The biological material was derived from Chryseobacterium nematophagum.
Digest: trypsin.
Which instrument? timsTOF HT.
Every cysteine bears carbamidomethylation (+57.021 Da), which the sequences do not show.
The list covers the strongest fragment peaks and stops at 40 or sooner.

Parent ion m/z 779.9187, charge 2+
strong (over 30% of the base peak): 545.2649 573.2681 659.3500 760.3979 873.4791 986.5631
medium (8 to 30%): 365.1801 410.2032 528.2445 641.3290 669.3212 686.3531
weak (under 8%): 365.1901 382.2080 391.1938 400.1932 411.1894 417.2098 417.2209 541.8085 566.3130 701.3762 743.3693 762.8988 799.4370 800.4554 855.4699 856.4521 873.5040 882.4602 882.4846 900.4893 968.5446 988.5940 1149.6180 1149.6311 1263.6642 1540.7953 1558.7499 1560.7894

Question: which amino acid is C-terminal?
Arginine (R).

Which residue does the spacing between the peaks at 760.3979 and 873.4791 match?
The spacing comes out at 113.0812. That corresponds to leucine or isoleucine (L/I), residue mass 113.0841.

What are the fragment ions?
417.2209: y3 +QNR, 659.3500: y5 +LE, 760.3979: y6 +T, 873.4791: y7 +L, 986.5631: y8 +L, 1149.6311: y9 +Y, 1263.6642: y10 +N, 410.2032: b4, 573.2681: b5 +Y, 686.3531: b6 +L, 799.4370: b7 +L, 900.4893: b8 +T, 400.1932: y3-NH3, 743.3693: y6-NH3, 855.4699: y7-H2O, 856.4521: y7-NH3, 968.5446: y8-H2O, 566.3130: y9-H2O++, 669.3212: b6-NH3, 382.2080: a4

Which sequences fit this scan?
  (-17.03)-QLANYLLTLEQNR (prob. 99%)

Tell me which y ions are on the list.
y3, y5, y6, y7, y8, y9 and y10.